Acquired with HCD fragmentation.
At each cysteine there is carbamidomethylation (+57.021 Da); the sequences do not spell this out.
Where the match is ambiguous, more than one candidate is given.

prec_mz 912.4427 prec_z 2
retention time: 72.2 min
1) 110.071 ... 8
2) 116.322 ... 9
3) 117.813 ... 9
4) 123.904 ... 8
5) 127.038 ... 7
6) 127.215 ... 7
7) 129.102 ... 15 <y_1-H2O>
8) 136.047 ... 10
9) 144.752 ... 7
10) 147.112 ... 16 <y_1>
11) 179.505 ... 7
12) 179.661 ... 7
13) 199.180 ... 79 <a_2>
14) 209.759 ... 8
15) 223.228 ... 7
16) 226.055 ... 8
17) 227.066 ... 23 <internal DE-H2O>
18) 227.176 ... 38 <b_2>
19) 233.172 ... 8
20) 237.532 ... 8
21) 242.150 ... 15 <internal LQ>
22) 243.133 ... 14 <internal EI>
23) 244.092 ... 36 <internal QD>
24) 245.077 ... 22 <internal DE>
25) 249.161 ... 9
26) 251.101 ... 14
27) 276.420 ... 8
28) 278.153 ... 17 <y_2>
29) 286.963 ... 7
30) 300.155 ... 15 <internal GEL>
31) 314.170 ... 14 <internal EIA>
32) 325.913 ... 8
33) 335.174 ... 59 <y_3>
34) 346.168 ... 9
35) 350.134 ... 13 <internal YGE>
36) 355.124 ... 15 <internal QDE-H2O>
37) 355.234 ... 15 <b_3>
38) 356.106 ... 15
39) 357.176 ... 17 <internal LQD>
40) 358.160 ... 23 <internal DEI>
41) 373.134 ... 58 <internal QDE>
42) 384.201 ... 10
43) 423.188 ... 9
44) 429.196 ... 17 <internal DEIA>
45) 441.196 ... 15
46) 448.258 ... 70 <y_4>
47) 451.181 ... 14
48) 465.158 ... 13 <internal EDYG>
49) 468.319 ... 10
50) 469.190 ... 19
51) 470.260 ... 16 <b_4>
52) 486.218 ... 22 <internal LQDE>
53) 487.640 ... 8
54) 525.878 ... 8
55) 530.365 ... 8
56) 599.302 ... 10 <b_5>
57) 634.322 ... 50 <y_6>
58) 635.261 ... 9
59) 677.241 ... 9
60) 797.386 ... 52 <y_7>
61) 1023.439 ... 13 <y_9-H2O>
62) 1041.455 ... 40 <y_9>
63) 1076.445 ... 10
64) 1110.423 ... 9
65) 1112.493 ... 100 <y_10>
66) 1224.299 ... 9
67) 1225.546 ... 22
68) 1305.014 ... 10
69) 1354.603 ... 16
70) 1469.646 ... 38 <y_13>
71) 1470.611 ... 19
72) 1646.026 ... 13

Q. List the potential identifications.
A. LLQDEIAEDYGELGMK (prob. 0.99)

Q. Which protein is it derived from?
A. Tyrosine-protein kinase BAZ1B (BAZ1B, Q9UIG0), residues 662 to 677.

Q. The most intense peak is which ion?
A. m/z 1112.493 is labelled y_10, which refers to the last 10 residues (AEDYGELGMK), charge 1+.